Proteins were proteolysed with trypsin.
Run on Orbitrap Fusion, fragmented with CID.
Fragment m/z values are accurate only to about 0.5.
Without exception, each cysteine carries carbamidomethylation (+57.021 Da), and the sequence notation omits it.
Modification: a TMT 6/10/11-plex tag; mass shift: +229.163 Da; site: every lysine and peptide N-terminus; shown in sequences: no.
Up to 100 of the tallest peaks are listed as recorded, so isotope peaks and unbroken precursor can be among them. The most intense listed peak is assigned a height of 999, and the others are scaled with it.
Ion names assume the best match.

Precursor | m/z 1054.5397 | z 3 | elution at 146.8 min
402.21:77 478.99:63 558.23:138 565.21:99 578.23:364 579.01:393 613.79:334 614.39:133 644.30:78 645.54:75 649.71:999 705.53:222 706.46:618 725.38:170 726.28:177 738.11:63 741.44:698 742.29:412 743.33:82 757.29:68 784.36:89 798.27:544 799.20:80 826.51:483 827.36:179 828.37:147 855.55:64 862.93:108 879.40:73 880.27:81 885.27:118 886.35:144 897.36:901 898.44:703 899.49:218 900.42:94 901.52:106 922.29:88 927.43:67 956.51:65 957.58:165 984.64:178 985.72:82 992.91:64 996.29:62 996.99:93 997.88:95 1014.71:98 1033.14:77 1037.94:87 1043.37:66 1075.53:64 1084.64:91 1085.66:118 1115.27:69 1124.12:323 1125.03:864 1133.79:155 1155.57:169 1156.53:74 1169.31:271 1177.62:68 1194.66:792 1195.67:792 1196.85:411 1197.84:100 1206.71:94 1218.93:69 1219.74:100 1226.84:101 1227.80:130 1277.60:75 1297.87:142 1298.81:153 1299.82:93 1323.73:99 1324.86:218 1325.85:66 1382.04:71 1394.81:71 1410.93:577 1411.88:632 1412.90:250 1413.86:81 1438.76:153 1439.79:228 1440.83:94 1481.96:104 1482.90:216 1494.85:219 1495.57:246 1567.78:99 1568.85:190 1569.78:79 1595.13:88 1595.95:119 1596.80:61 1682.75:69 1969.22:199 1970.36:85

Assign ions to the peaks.
y3: 402.21
y4: 565.21
y5: 725.38
y6: 826.51
y7: 897.36
y10: 1194.66
y11: 1323.73
y12: 1438.76
y13: 1567.78
y13 2+: 784.36
b4: 644.30
b5: 757.29
b7: 956.51
b7 2+: 478.99
b8: 1084.64
b9: 1155.57
b10: 1226.84
b11: 1297.87
b11 2+: 649.71
b12: 1410.93
b13: 1481.96
b13 2+: 741.44
b14: 1595.13
b14 2+: 798.27
b15 2+: 862.93
b17 2+: 984.64
b18 2+: 1033.14
y7-H2O: 879.40
y10-NH3: 1177.62
b20-H2O 2+: 1124.12
y6 M+1: 827.36
b9 M+1: 1156.53
b12 M+1: 1411.88

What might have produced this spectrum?
ALDDLQAQAAAIAIEDEPTVATCYQVR
Posterior probability: 99%